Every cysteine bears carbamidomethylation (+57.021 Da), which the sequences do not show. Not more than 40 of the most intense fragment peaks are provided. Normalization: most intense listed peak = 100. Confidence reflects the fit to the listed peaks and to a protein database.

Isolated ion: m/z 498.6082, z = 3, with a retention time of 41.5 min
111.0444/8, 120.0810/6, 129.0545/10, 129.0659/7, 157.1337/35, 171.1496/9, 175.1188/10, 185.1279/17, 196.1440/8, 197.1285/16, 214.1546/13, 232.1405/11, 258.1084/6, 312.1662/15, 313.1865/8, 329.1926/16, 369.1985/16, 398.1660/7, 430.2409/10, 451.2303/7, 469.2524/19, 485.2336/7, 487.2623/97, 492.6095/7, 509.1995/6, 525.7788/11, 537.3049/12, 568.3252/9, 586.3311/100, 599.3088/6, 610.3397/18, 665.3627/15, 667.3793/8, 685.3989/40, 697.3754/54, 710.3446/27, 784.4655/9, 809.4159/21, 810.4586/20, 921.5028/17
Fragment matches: y1 at 175.1188, y2 at 232.1405, y3 at 329.1926, y4 at 430.2409, y5 at 487.2623, y6 at 586.3311, y7 at 685.3989, y8 at 784.4655, b2 at 185.1279, b3 at 313.1865, b5 at 485.2336, b7 at 710.3446, b8 at 809.4159, y3-NH3 at 312.1662, y5-H2O at 469.2524, y6-H2O at 568.3252, a2 at 157.1337, internal QDGP at 398.1660
Call: ALQDGPQVVVGTPGR (confidence 0.99)
Mods: none; Molecular formula: C64H108N20O21; Calculated monoisotopic mass: 1492.7998 Da; Explained intensity: 62%; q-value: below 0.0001; Protein match: ATP-dependent RNA helicase eIF4A (SMACR_00367, A0A8S8ZRD4); Location: 138-152; Observed mass: 1492.803 Da; Order not fixed by the main ion series: A1-L2, D4-G5, P6-Q7
Further peaks fit a co-eluting peptide: QLALEQLSIQHGR, 3+, precursor 498.28. Ions: y3 at 369.1985, y5 at 610.3397, y6 at 697.3754, y7 at 810.4586

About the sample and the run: The sample was prepared from Sordaria macrospora. Sample conditions: strain: R19027 (wild type); genotype: wild type; genome: PRJNA391581; material: mycelium; time: 7 days; medium: BMM liquid medium; method: trypsin digestion, pH 8. The protease here was trypsin.